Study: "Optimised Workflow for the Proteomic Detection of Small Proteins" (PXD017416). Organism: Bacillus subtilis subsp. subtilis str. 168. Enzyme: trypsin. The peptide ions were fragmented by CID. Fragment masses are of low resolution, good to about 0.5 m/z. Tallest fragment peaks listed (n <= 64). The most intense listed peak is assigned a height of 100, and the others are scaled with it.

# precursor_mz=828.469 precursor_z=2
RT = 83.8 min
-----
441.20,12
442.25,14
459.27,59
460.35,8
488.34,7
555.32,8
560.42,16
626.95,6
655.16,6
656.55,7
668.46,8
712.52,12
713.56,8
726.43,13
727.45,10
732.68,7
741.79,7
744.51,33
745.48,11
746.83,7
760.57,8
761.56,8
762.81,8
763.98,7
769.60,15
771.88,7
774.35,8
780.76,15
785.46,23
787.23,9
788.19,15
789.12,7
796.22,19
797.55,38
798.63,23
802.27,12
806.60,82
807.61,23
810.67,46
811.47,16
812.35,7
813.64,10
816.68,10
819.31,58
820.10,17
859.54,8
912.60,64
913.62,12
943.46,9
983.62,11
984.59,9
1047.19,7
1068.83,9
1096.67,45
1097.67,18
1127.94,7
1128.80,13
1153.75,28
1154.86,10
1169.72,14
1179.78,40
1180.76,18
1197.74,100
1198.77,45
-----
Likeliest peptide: LTARLIEDALTPNTK
Estimated confidence: firm
Mods: none
Formula: C72H126N20O24
Monoisotopic mass: 1654.9254 Da
Intensity explained: 55%
Bonds covered: 7 of 14
Measured neutral mass: 1654.923 Da
Interpreted peaks:
y4+	459.27
y5+	560.42
y7+	744.51
y8+	859.54
b5+	555.32
b6+	668.46
b7+	797.55
b8+	912.60
b9+	983.62
b10+	1096.67
b11+	1197.74
y6-NH3+	656.55
y7-H2O+	726.43
b11-H2O+	1179.78
a11+	1169.72
b4+ or y4-NH3+	442.25
precursor-H2O++	819.31
y4+ 13C	460.35
y7+ 13C	745.48
b7+ 13C	798.63
b8+ 13C	913.62
b10+ 13C	1097.67
b11-H2O+ 13C	1180.76
b11+ 13C	1198.77